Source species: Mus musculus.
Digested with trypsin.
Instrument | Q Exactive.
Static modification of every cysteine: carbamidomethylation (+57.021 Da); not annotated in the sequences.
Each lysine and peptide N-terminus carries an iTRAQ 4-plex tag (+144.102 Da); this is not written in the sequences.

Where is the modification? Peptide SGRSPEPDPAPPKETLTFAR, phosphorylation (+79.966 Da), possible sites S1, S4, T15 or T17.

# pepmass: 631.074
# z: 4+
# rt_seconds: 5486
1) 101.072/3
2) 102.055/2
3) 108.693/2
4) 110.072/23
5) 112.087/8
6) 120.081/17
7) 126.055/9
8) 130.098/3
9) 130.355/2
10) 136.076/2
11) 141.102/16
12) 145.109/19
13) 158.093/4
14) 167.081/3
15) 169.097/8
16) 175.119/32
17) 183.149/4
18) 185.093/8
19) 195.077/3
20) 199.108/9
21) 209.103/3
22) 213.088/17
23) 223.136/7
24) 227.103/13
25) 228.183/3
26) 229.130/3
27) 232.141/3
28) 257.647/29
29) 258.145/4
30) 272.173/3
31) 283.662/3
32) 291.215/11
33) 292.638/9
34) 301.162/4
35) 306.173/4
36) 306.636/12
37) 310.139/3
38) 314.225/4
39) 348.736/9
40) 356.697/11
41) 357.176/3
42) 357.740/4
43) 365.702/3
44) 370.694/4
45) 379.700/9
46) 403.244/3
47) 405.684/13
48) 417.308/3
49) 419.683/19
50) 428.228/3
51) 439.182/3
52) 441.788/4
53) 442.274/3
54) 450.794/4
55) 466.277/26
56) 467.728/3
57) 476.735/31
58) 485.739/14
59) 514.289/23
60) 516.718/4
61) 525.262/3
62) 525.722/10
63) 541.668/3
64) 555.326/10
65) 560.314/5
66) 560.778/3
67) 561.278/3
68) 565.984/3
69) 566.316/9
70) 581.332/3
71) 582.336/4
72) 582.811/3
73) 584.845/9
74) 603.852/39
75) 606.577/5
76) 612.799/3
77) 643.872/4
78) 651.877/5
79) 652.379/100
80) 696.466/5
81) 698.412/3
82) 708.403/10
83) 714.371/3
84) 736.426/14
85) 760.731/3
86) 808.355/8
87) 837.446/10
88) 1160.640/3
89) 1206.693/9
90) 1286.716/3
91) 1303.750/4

Ion(s) b3²⁺ at 223.136 and b1 at 232.141: match for S4, no match for S1. b6²⁺ at 419.683, y9²⁺ at 603.852 and y10²⁺ at 652.379 will fit S4 but will not fit T15. S4 accounts for b6²⁺ at 419.683, y9²⁺ at 603.852 and y10²⁺ at 652.379, which T17 cannot do. The site is S4: SGRS[+79.9663]PEPDPAPPKETLTFAR.

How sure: very strong
Fragment matches: 102.055 is imm(E), 112.087 is imm(R-NH3), 120.081 is imm(F), 141.102 is PA-CO internal, 145.109 is intact tag, 158.093 is y1-NH3, 169.097 is PA internal, 175.119 is y1, 185.093 is PD-CO internal, 199.108 is PE-CO internal, 213.088 is PD internal, 223.136 is b3²⁺, 227.103 is PE internal, 229.130 is y2-NH3, 232.141 is b1, 257.647 is b4-H3PO4²⁺, 306.173 is b5-H3PO4²⁺, 306.636 is b4²⁺, 310.139 is PDP internal, 370.694 is b6-H3PO4²⁺, 419.683 is b6²⁺, 439.182 is PEPD internal, 476.735 is b8-H3PO4²⁺, 514.289 is b4-H3PO4, 516.718 is b8-H2O²⁺, 525.262 is b9-H3PO4²⁺, 525.722 is b8²⁺, 555.326 is y8²⁺, 560.778 is b10-H3PO4²⁺, 561.278 is b10-H3PO4²⁺ iso1, 603.852 is y9²⁺, 606.577 is precursor-H3PO4⁴⁺, 643.872 is y10-NH3²⁺, 652.379 is y10²⁺, 708.403 is y6, 736.426 is y12²⁺, 837.446 is y7, 1206.693 is y9, 1286.716 is y10-NH3, 1303.750 is y10